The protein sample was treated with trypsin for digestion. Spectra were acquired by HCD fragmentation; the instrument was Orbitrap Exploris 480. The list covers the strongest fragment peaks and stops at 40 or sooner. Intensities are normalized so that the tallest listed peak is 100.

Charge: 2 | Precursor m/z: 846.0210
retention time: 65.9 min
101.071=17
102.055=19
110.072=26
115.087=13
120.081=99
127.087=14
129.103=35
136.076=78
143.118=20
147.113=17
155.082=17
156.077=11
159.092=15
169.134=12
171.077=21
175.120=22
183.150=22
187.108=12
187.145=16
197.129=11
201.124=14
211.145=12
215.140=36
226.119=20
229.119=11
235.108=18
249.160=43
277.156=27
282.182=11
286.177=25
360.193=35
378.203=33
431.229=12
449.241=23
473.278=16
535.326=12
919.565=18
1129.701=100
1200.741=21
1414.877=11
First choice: YITLAPIATVLGLAFK (90%)
Modifications: none | Molecular formula: C83H135N17O20 | Precursor mass error: +12.1 ppm | Matched intensity: 70% | Bonds covered: 7 of 15 | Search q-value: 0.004
Explained peaks: 120.08: F immonium; 129.10: y1-H2O; 136.08: Y immonium; 147.11: y1; 183.15: int PI-CO; 187.15: int IT-CO; 197.13: int IT-H2O; 201.12: int TV; 211.15: int PI; 215.14: int IT; 249.16: a2; 277.16: b2; 282.18: int LAP; 286.18: int TLA; 360.19: b3-H2O; 378.20: b3; 473.28: b4-H2O; 535.33: y5; 919.57: y9; 1129.70: y11; 1200.74: y12; 1414.88: y14